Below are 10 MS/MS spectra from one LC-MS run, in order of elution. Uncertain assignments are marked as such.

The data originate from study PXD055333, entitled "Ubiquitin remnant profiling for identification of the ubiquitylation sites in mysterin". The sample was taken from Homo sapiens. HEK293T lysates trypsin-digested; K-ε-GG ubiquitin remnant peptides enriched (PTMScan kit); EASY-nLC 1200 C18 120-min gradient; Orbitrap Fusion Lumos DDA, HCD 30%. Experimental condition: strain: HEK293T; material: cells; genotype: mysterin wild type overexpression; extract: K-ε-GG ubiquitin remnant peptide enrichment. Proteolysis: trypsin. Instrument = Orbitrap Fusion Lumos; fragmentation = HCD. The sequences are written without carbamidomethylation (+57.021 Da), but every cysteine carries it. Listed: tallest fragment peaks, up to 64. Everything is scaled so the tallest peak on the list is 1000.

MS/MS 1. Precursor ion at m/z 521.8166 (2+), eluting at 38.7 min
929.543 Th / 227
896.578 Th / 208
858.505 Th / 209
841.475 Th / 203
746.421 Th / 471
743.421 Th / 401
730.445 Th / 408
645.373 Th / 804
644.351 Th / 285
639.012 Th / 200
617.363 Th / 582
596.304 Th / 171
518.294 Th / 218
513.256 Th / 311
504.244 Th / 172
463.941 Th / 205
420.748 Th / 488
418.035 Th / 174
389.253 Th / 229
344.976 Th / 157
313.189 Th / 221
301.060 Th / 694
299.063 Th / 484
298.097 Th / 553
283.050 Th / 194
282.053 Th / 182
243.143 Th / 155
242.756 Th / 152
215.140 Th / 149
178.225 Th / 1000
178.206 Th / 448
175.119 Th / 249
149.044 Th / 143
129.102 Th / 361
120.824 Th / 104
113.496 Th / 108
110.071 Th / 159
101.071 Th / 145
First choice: LAQLVEK[GG]K (0.95)
Annotated peaks: imm. Q = 101.071, y1-H2O = 129.102, b3 = 313.189, y2 = 389.253, y6-H2O²⁺ = 420.748, y3 = 518.294, y4 = 617.363, y5 = 730.445, y6-NH3 = 841.475, y6 = 858.505, y7 = 929.543

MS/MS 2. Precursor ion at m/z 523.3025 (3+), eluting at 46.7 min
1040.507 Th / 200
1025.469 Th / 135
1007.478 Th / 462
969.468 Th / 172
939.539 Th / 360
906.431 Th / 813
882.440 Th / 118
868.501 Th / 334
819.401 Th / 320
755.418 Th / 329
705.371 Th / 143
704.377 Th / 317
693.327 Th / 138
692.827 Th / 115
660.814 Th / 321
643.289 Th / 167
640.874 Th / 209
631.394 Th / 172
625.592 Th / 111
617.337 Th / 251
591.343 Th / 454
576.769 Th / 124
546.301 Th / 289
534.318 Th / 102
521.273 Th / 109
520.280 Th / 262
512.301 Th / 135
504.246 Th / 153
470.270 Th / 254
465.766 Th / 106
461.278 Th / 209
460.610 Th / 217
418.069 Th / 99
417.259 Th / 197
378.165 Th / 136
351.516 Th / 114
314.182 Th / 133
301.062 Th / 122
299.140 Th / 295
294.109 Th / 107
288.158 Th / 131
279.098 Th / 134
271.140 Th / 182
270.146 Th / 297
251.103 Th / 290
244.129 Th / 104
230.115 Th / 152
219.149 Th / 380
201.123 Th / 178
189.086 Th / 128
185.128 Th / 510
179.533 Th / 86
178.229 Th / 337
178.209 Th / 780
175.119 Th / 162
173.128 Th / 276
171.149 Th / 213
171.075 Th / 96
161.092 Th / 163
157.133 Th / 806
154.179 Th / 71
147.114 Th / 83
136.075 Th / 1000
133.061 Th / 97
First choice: STVVK[GG]AISGVHTVR (0.99)
Annotated peaks: a2 = 161.092, b2-H2O = 171.075, y1 = 175.119, b2 = 189.086, b3-H2O = 270.146, b3 = 288.158, y12³⁺ = 460.610, y9²⁺ = 470.270, y4 = 512.301, y10²⁺ = 591.343, y11²⁺ = 640.874, y7 = 755.418, y8 = 868.501, y9 = 939.539

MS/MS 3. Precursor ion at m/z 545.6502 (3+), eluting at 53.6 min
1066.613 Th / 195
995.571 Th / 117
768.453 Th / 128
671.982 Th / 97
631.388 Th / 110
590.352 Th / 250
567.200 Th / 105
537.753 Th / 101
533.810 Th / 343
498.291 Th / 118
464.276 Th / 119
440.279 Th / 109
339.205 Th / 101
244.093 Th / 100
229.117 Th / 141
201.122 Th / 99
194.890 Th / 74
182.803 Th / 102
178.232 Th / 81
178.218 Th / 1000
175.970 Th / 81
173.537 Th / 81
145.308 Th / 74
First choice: LDQVIAGAVHK[GG]TIR (0.90)
Annotated peaks: a2 = 201.122, b2 = 229.117, internal DQ = 244.093, y8²⁺ = 498.291, y9²⁺ = 533.810, y10²⁺ = 590.352, y4 = 631.388, y5 = 768.453, y8 = 995.571, y9 = 1066.613

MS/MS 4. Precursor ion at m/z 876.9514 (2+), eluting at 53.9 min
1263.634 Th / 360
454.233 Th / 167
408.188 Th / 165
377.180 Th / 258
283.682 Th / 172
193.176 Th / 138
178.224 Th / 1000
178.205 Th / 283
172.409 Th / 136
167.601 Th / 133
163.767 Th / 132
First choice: VNYIGTK[GG]NVIETCK (0.60)
Annotated peaks: b3 = 377.180, y3 = 408.188, y10 = 1263.634

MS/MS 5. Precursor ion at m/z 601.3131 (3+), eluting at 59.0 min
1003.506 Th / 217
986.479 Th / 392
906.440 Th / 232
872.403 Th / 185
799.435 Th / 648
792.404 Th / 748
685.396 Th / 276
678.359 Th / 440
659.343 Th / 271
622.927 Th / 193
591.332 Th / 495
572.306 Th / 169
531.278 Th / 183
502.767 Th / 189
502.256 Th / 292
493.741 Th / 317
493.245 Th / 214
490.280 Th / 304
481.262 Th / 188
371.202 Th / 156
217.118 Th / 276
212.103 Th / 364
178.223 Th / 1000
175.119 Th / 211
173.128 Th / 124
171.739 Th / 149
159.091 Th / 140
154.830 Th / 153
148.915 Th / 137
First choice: K[GG]SLELNPNNSTAMLR (0.99)
Annotated peaks: y1 = 175.119, internal NP = 212.103, y4 = 490.280, y9-H2O²⁺ = 493.245, y9-NH3²⁺ = 493.741, y9²⁺ = 502.256, b4 = 572.306, y5 = 591.332, y6 = 678.359, b5 = 685.396, y7 = 792.404, b6 = 799.435, y8 = 906.440, y9-NH3 = 986.479, y9 = 1003.506

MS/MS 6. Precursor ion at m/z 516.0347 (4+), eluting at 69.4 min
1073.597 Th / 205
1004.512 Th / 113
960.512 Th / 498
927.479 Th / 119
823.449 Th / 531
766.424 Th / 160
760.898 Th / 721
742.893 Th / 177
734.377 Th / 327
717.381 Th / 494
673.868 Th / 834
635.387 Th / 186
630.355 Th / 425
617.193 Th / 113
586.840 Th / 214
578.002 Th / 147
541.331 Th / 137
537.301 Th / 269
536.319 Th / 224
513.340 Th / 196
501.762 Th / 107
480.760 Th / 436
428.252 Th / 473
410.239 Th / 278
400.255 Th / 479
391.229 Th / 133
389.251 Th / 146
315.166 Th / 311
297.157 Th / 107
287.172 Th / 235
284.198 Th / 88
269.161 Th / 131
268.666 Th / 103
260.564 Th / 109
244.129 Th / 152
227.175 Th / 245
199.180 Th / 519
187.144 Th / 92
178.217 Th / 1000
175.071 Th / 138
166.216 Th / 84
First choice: ILGSGISSSSVLHGMVFK[GG]K (0.98)
Annotated peaks: internal SS = 175.071, a2 = 199.180, b2 = 227.175, y3²⁺ = 268.666, b3 = 284.198, internal LGSG = 315.166, y2 = 389.251, a5 = 400.255, b5-H2O = 410.239, b5 = 428.252, y7²⁺ = 480.760, a6 = 513.340, y3 = 536.319, y8²⁺ = 537.301, b6 = 541.331, y9²⁺ = 586.840, y10²⁺ = 630.355, y4 = 635.387, y11²⁺ = 673.868, y12²⁺ = 717.381, y13²⁺ = 760.898, y5 = 766.424, y6 = 823.449, y7 = 960.512, y8 = 1073.597

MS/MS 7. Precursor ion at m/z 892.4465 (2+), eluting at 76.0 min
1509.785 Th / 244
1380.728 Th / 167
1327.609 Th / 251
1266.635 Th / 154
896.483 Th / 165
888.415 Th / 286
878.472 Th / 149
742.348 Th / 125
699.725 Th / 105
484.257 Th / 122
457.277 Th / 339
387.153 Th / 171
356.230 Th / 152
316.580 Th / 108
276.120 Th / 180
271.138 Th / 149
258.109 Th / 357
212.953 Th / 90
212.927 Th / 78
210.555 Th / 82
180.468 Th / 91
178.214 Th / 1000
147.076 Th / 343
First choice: LK[GG]TPGVDAPSWLEEQ (0.90)
Annotated peaks: y1 = 147.076, y2-H2O = 258.109, y2 = 276.120, b2 = 356.230, y3-H2O = 387.153, b3 = 457.277, internal PSWL = 484.257, b8-H2O = 878.472, y7 = 888.415, b8 = 896.483, b11 = 1266.635, y12 = 1327.609

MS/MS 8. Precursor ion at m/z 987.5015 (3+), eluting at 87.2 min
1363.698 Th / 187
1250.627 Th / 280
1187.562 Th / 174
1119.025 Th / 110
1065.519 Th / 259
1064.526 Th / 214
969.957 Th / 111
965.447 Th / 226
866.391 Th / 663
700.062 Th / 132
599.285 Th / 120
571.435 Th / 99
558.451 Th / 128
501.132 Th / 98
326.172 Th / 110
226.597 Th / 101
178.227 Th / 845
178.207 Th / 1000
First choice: ETLPSIWDSPTK[GG]QLSVVVPSYNEEK (0.60)
Annotated peaks: b3-H2O = 326.172, internal PSIWD = 599.285, y7 = 866.391, y8 = 965.447, y9 = 1064.526, y9 iso1 = 1065.519, y11 = 1250.627, y12 = 1363.698

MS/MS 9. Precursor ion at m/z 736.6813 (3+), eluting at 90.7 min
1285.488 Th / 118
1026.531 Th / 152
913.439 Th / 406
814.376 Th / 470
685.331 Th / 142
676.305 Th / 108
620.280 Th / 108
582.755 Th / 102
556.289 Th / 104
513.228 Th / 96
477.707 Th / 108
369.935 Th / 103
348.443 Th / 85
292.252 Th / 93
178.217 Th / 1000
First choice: CSSVK[GG]YDVEIVEEYFAR (0.90)
Annotated peaks: b7²⁺ = 477.707, y4 = 556.289, b9-H2O²⁺ = 582.755, b5 = 676.305, y5 = 685.331, y6 = 814.376, y7 = 913.439, y8 = 1026.531

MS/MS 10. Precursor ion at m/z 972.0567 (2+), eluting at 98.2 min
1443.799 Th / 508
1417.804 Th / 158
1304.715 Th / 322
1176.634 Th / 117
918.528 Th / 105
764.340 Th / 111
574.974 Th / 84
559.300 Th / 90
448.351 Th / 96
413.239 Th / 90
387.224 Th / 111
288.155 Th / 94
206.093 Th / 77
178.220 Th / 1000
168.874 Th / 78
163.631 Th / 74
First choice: GIIELLGSK[GG]LSLDELTK (0.75); GIIELLGSKLSLDELTK[GG] (0.15)
Annotated peaks, assuming the first: b4 = 413.239, y8 = 918.528, y11 = 1304.715, y12 = 1417.804